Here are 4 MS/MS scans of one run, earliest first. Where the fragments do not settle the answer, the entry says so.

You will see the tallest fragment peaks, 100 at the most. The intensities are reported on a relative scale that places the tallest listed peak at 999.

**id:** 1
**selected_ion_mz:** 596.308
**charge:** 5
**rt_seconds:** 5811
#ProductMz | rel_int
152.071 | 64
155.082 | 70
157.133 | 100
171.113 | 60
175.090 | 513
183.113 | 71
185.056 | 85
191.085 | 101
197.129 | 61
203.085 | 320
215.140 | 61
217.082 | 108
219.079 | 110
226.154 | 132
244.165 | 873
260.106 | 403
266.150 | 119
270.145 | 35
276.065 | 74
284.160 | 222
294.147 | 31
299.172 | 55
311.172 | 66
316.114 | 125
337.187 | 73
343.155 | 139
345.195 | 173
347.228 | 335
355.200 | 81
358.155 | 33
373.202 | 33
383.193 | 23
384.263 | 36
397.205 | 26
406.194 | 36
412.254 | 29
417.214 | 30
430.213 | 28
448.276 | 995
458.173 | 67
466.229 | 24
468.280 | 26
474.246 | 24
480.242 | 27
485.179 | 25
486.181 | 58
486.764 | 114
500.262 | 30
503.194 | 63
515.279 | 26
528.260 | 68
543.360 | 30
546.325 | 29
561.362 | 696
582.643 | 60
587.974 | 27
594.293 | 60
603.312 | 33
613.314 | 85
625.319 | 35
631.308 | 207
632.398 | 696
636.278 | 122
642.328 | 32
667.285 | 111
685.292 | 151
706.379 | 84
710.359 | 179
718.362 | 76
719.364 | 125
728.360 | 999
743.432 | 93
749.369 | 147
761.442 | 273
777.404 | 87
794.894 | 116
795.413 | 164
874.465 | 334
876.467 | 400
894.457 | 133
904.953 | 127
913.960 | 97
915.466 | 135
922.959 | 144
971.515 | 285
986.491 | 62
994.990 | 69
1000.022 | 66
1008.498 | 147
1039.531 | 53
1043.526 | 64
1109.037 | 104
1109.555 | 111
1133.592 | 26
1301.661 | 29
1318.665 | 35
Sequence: MAGLGLYGHYVRPH[Oxidation]VGTYLDEAITSIK
Match probability: 20%
Close rivals: MAGLGLYGHYVRP[Oxidation]HVGTYLDEAITSIK (prob. 15%)
Too few site-determining ions to place the modification firmly.
Ion assignments under the best match: y3 (347.228), y4 (448.276), y5 (561.362), y6 (632.398), y7 (761.442), y8 (876.467), b2 (203.085), b3 (260.106), b5 (430.213), b12 (1318.665), b18++ (994.990), b20++ (1109.037), y7-H2O (743.432), y9-NH3++ (486.764), b12-NH3 (1301.661), b17-NH3++ (904.953), b18-NH3++ (986.491), a2 (175.090), int(AGLG) (299.172), int(DEA) (316.114)

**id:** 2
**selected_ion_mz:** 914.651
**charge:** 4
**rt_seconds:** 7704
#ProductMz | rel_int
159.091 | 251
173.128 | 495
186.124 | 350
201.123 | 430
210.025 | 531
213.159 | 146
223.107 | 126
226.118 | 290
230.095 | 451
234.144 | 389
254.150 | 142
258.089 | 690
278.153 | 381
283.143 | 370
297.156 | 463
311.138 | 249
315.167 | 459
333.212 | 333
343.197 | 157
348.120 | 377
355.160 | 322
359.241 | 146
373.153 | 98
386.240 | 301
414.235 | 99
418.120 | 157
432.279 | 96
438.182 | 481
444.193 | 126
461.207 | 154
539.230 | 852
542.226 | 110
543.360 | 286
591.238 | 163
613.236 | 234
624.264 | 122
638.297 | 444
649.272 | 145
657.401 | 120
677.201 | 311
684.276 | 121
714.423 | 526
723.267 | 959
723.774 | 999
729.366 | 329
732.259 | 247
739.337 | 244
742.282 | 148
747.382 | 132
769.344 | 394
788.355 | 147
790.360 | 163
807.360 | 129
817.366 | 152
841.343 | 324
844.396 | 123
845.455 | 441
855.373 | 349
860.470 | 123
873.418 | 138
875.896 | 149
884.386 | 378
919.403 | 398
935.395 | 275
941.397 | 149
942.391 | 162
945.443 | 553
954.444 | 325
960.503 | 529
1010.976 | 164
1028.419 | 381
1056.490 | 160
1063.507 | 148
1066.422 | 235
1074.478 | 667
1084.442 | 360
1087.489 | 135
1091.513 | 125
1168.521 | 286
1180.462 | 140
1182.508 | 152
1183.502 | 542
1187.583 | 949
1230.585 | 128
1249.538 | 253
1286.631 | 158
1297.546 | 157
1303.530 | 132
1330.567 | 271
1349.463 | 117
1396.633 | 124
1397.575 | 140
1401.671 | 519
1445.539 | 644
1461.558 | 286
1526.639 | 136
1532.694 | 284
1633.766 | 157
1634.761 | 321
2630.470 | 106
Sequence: M[Oxidation]PQASFQEMGGMVDKIVATVAPC[Carbamidomethyl]C[Carbamidomethyl]SGDMVTC[Carbamidomethyl]MK via the M+3 peak
Match probability: 85%
PTMs: oxidation on M1, carbamidomethylation on C23, carbamidomethylation on C24 and carbamidomethylation on C31 | Chemical formula: C149H246N40O50S8 | Calculated mass: 3651.5702 Da | Source protein: Albumin 1 (alb1, P21848)
Ion assignments: y2 (278.153), y3 (438.182), y4 (539.230), y5 (638.297), y6 (769.344), y8 (941.397), y9 (1028.419), y12 (1445.539), y12++ (723.267), b3 (373.153), b4 (444.193), b8 (935.395), b9 (1066.422), b11 (1180.462), y5-NH3++ (311.138), b7-H2O (788.355), b19-NH3++ (1010.976), int(PQA) (297.156), int(VDK) (343.197), int(PC[Carbamidomethyl]C[Carbamidomethyl]) (418.120), int(PC[Carbamidomethyl]C[Carbamidomethyl]SGD) (677.201), y12++ M+1 (723.774)

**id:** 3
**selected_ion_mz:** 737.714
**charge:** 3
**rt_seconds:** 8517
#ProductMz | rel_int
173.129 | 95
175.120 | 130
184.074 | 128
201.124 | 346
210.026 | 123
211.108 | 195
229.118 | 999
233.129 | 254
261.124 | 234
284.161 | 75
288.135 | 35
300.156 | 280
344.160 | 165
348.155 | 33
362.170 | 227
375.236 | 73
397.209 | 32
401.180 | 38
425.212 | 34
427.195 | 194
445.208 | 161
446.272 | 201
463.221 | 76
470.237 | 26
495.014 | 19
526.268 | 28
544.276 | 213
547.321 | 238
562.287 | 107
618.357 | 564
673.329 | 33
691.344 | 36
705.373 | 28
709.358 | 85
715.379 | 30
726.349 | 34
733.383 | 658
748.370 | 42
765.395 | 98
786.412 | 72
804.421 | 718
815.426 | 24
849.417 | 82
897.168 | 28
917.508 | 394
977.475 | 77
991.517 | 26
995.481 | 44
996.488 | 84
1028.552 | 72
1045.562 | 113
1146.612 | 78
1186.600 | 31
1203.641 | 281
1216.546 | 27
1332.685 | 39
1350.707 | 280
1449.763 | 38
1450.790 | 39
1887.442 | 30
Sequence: [Formyl]-SLAPYTTVFGTQLADATATVR
Match probability: 80%
Close rivals: S[Formyl]LAPYTTVFGTQLADATATVR (prob. 10%)
Too few site-determining ions to place the modification firmly.
Ion assignments under the best match: y1 (175.120), y3 (375.236), y4 (446.272), y5 (547.321), y6 (618.357), y7 (733.383), y8 (804.421), y9 (917.508), y10 (1045.562), y11 (1146.612), y12 (1203.641), y13 (1350.707), y14 (1449.763), b2 (229.118), b3 (300.156), b4 (397.209), y7-H2O (715.379), y8-H2O (786.412), y12-NH3 (1186.600), y13-H2O (1332.685), b2-H2O (211.108), a2 (201.124), int(PY-CO) (233.129), int(PY) (261.124), int(PYT-H2O) (344.160), int(PYT) (362.170), int(PYTT) (463.221), int(PYTTV) (562.287), int(PYTTVF) (709.358)

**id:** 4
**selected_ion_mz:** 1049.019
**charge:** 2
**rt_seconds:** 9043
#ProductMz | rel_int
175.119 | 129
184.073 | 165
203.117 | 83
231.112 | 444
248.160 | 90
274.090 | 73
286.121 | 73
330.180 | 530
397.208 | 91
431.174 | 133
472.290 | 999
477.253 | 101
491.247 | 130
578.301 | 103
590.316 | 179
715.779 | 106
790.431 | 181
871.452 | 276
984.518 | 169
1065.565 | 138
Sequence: [Delta:H(2)C(2)]-FGVFTC[Carbamidomethyl]FDILFHDPTVR
Match probability: 90%
PTMs: an acetaldehyde adduct on the N-terminus and carbamidomethylation on C6 | Calculated mass: 2096.0190 Da | Source protein: Biotinidase (LOC106570600, A0A1S3M651)
Ion assignments: y1 (175.119), y4 (472.290), y7 (871.452), y8 (984.518), b2 (231.112), b3 (330.180), b4 (477.253), b5 (578.301), a2 (203.117)

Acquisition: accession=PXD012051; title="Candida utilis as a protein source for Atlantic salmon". Origin (species): Salmo salar. Recorded for this sample: material: blood plasma. Proteins were digested with trypsin. Mass spectrometer: Q Exactive.